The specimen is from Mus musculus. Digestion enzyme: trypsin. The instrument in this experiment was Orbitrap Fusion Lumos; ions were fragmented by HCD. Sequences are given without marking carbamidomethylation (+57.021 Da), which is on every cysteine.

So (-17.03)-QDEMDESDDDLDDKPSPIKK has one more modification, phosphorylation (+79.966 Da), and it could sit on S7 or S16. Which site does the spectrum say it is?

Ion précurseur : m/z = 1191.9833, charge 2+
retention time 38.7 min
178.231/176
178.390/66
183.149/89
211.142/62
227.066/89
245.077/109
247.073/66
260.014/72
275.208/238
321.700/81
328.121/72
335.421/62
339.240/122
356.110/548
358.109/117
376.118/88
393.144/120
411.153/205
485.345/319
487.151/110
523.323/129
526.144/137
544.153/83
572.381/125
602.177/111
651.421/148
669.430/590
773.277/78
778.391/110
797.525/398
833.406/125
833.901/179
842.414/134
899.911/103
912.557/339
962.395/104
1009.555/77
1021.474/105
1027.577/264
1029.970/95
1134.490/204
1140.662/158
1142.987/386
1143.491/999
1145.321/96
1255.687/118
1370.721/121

The ions y6 at 669.430, y7 at 797.525 and y8 at 912.557 fit S7 and not S16. Localized to S7: (-17.03)-QDEMDES(+79.97)DDDLDDKPSPIKK.

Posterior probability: 0.99
Fragment assignments: 183.149 is int(PI-CO) | 211.142 is int(PI) | 227.066 is b2 | 245.077 is int(DE) | 247.073 is int(MD) | 275.208 is y2 | 339.240 is int(PIK) | 356.110 is b3 | 358.109 is int(DEM-H2O) | 376.118 is int(DEM) | 485.345 is y4 | 487.151 is b4 | 523.323 is int(PSPIK) | 572.381 is y5 | 602.177 is b5 | 651.421 is y6-H2O | 669.430 is y6 | 797.525 is y7 | 842.414 is y15-H3PO4²⁺ | 912.557 is y8 | 1027.577 is y9 | 1029.970 is y18-H3PO4²⁺ | 1140.662 is y10 | 1142.987 is precursor-H3PO4²⁺ | 1143.491 is precursor-H3PO4²⁺+i | 1145.321 is b10-H3PO4 | 1255.687 is y11 | 1370.721 is y12